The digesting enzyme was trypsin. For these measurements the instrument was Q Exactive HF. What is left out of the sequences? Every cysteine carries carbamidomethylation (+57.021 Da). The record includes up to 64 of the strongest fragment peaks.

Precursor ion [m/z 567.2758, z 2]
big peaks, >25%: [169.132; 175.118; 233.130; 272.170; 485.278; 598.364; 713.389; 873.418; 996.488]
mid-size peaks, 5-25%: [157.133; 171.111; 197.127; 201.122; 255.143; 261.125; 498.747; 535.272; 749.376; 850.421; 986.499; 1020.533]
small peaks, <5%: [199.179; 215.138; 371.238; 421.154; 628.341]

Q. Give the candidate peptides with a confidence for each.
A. M[Oxidation]LCDINVPR - high, 99%

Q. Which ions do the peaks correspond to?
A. 175.118 is y1; 197.127 is b2-CH4SO; 233.130 is a2; 255.143 is y2-NH3; 261.125 is b2; 272.170 is y2; 371.238 is y3; 421.154 is b3; 485.278 is y4; 535.272 is p-CH4SO^2; 598.364 is y5; 713.389 is y6; 873.418 is y7; 986.499 is y8

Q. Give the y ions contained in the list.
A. y1, y2, y3, y4, y5, y6, y7 and y8.